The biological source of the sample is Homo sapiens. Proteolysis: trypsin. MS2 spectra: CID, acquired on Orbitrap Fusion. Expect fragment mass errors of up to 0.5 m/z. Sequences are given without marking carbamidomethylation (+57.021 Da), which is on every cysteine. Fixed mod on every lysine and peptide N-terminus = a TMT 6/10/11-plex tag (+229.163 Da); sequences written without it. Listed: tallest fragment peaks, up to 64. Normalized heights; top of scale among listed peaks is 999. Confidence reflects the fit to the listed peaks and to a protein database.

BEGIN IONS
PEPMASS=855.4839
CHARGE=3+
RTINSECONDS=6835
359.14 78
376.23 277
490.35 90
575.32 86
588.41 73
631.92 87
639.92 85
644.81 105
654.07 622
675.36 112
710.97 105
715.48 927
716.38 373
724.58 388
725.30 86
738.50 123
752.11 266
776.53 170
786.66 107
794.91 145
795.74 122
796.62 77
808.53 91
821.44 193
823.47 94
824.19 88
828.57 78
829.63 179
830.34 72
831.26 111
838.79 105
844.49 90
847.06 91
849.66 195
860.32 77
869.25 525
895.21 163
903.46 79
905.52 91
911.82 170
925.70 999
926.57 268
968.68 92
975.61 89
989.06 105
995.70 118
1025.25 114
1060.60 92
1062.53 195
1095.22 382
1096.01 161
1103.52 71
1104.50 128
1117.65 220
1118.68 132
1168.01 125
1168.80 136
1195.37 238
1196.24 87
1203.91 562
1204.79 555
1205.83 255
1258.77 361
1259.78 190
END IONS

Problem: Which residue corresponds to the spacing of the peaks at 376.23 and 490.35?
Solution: The spacing of 114.12 matches asparagine (N), whose residue mass is 114.04.

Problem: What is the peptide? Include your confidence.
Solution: ESECITKPVSFLPQNK
Confidence: confident

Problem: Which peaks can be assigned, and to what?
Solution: b12²⁺ 925.70, y4 715.48, b7²⁺ 654.07, b11²⁺ 869.25, b15²⁺ 1095.22, y4 iso1 716.38, y9 1258.77, y1 376.23, b9²⁺ 752.11, prec-H2O³⁺ 849.66, y7 1062.53, y9 iso1 1259.78, y13²⁺ 995.70, b10-H2O²⁺ 786.66, y10²⁺ 808.53, y2 490.35, y6 975.61, b3 575.32, b1 359.14, y5 828.57, b5-H2O 830.34, y15²⁺ 1103.52

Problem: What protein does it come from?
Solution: Small subunit processome component 20 homolog (UTP20, O75691), residues 1754 to 1769.

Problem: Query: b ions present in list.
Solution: b1, b3, b7, b9, b11, b12 and b15.